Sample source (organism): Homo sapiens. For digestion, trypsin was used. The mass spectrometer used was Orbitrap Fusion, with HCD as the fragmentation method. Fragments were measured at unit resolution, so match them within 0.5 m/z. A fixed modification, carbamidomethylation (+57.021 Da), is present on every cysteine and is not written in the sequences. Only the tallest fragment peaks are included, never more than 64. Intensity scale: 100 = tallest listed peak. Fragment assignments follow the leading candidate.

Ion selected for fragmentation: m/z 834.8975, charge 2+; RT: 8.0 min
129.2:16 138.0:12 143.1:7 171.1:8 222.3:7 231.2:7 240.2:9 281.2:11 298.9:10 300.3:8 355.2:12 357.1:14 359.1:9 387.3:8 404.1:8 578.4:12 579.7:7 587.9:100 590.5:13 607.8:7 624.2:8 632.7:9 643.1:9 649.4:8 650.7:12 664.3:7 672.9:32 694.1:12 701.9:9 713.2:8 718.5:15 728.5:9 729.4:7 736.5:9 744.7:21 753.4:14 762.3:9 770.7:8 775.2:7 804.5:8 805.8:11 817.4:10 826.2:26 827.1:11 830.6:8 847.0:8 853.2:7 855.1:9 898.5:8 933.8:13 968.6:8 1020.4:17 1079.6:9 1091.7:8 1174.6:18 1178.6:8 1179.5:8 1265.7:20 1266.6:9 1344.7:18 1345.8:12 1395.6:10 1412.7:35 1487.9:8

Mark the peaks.
mz,ion
590.5,y5
718.5,y6 +Q
1020.4,y9 +SSQ
1091.7,y10 +A
1178.6,y11 +S
1265.7,y12 +S
1412.7,y13 +F
578.4,b5
649.4,b6 +A
736.5,b7 +S
1079.6,b10 +SQQ
129.2,y1-H2O
240.2,b2-NH3
387.3,b3-NH3 or y3-H2O
826.2,precursor-H2O 2+
1266.6,y12 M+1

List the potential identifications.
KQFSSASSQQGQEEK
Certainty: 0.99